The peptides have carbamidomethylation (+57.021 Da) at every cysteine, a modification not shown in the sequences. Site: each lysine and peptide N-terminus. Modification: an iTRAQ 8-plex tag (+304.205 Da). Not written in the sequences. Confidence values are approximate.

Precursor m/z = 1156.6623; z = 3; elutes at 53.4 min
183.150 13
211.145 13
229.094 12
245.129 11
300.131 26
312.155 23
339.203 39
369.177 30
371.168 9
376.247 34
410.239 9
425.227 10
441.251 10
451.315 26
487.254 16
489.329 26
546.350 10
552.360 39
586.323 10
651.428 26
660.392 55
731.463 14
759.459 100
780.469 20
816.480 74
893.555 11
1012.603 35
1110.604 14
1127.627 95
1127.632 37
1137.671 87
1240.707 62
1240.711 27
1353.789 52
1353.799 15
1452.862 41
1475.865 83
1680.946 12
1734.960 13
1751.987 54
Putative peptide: ALGNVGPVDLLVNNAAVAPLQPFLEVTK [99%]
Formula: C145[13C]14H263N39[15N]2O44; Cleavages seen: 20 of 27; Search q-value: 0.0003
Peak assignments: 759.459 [b5]; 1137.671 [y7]; 1475.865 [y10]; 816.480 [b6]; 660.392 [b4]; 1751.987 [b15]; 1452.862 [b12]; 339.203 [internal-PLQ]; 552.360 [y2]; 1127.632 [b9]; 1012.603 [b8]; 376.247 [b1]; 1240.711 [b10]; 489.329 [b2]; 300.131 [internal-NNA]; 651.428 [y3]; 451.315 [y1]; 312.155 [internal-PVD]; 780.469 [y4]; 487.254 [internal-PFLE]; 1353.799 [b11]; 1110.604 [b9-NH3]; 731.463 [a5]; 1734.960 [b15-NH3]; 1680.946 [b14]; 893.555 [y5]; 546.350 [b3]; 586.323 [internal-PFLEV]; 410.239 [internal-APLQ]

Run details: Source species: Felis catus. Recorded for this sample: time: 7 days post-infection. Proteins were subjected to digestion with trypsin. These spectra were measured on TripleTOF 5600.